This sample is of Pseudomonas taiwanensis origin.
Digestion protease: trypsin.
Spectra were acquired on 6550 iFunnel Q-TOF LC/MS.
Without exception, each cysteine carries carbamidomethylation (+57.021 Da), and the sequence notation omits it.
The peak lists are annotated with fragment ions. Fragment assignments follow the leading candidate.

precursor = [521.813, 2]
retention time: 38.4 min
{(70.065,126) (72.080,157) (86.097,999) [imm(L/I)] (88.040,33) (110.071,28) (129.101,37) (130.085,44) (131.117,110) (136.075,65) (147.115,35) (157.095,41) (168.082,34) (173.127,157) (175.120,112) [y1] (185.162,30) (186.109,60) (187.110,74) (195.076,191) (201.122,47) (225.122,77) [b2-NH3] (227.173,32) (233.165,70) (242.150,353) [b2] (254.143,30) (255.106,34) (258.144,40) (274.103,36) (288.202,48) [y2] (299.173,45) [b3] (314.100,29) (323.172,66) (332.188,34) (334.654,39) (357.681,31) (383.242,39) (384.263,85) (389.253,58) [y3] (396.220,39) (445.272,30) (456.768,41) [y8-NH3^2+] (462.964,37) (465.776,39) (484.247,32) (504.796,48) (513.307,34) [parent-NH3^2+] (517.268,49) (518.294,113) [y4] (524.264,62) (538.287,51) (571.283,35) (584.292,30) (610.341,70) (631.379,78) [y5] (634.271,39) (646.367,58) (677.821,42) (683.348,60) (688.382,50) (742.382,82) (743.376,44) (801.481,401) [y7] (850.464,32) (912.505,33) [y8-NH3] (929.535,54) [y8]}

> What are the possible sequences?
LQGLLETLR, 99%